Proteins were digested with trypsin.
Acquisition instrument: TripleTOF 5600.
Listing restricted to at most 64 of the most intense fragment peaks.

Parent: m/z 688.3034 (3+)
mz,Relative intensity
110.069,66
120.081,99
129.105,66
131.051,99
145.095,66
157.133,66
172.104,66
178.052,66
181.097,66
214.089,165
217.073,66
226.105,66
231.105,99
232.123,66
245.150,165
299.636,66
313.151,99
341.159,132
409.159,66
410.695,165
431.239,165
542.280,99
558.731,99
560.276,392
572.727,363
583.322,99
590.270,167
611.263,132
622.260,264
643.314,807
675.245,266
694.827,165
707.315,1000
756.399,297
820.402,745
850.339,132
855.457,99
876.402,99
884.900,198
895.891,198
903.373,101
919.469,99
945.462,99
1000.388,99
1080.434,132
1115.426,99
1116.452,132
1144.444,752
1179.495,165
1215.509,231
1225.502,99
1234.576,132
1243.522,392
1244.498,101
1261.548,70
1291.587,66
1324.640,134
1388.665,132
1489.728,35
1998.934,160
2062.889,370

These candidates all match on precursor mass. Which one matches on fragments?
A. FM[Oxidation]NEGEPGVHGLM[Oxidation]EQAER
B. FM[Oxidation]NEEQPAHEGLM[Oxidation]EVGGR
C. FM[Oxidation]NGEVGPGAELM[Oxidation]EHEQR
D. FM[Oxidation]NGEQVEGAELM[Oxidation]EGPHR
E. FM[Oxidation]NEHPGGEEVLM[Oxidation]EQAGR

(E)
Matched b and y ions stand at 2 for A, 2 for B, 2 for C, 2 for D and 17 for E.

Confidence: firm, 99%
Identified fragments: 110.069 immonium H | 120.081 immonium F | 409.159 b3 | 410.695 y7^2 | 431.239 y4 | 560.276 y5 | 572.727 b10^2 | 590.270 y16^3 | 611.263 b5-CH4SO | 622.260 b11^2 | 643.314 y6-CH4SO | 675.245 b5 | 694.827 y13^2 | 707.315 y6 | 756.399 y7-CH4SO | 820.402 y7 | 876.402 y16-NH3^2 | 884.900 y16^2 | 919.469 y8 | 1080.434 b10-CH4SO | 1144.444 b10 | 1215.509 a11 | 1225.502 b11-H2O | 1234.576 y11 | 1243.522 b11 | 1291.587 y12 | 1388.665 y13 | 2062.889 parent